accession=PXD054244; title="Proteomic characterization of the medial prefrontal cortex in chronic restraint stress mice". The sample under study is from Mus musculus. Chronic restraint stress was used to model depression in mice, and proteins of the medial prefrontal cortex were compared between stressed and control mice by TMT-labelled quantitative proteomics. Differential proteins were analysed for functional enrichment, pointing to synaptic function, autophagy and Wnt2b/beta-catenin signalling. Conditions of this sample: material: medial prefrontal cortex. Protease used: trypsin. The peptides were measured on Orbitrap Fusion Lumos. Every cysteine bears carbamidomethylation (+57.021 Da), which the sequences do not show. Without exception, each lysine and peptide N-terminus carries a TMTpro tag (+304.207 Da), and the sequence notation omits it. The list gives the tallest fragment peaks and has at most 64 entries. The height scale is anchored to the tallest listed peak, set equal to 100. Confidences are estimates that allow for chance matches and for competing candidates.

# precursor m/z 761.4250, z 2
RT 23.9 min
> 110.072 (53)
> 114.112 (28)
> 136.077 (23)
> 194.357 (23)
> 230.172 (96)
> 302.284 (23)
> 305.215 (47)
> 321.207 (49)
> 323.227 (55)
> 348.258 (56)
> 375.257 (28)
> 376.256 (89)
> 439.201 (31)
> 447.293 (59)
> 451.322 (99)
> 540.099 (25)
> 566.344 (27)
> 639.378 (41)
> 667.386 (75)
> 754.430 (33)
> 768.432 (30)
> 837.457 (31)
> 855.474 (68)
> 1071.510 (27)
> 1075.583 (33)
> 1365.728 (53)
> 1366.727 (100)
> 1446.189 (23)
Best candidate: AAGYTSTDK, 99%
Modifications: only the fixed ones; Molecular formula: C54[13C]14H110N12[15N]4O22; Monoisotopic mass: 1520.8332 Da; Backbone bonds with an ion: 6 of 8; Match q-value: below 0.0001
Interpreted peaks: 451.322 y1 | 376.256 b1 | 667.386 b4 | 855.474 y5 | 447.293 b2 | 348.258 a1 | 305.215 intact tag | 639.378 a4 | 754.430 y4 | 837.457 b6-H2O | 768.432 b5 | 1071.510 b8 | 566.344 y2 | 136.077 Imm-Y